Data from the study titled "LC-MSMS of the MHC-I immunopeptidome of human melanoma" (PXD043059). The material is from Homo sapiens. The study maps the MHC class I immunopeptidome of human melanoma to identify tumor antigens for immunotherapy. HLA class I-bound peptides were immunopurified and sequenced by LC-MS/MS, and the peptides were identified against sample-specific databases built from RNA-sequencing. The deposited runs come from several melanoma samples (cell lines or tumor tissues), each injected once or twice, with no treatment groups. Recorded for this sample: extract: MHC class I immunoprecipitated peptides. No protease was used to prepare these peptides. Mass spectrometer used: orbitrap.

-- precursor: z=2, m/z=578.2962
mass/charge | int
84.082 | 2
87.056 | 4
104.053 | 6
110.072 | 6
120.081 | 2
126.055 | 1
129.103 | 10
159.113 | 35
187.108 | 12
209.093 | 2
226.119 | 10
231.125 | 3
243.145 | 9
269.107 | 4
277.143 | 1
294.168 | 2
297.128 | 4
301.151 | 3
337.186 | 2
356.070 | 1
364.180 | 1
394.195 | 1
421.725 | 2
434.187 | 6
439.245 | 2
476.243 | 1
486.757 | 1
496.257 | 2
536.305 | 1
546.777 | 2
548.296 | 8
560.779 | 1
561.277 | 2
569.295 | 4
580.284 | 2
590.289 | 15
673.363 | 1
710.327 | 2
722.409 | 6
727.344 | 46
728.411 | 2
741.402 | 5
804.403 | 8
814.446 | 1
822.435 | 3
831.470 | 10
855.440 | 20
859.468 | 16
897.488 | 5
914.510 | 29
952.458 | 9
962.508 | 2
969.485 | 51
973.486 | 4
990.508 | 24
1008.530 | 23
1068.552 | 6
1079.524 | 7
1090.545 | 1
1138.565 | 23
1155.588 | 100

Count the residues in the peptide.
9 amino acid residues.

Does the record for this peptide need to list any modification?
Negative.

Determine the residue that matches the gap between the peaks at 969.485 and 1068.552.
The gap is 99.067, which matches valine (V), residue mass 99.068.

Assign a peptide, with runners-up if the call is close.
SVNKHRHMF
Confidence: confident
Close rivals: none in contention

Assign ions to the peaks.
297.128 (y2) | 434.187 (y3) | 590.289 (y4) | 727.344 (y5) | 364.180 (y5++) | 855.440 (y6) | 969.485 (y7) | 1068.552 (y8) | 187.108 (b2) | 301.151 (b3) | 722.409 (b6) | 859.468 (b7) | 990.508 (b8) | 710.327 (y5-NH3) | 952.458 (y7-NH3) | 548.296 (b5-H2O) | 421.725 (b7-NH3++) | 973.486 (b8-NH3) | 486.757 (b8-H2O++) | 159.113 (a2) | 831.470 (a7) | 962.508 (a8) | 569.295 (precursor-H2O++) | 1155.588 (precursor) | 243.145 (int NK) | 269.107 (int HM) | 294.168 (int HR) | 536.305 (int NKHR) | 84.082 (K-NH3 immonium) | 87.056 (N immonium) | 104.053 (M immonium) | 110.072 (H immonium) | 120.081 (F immonium)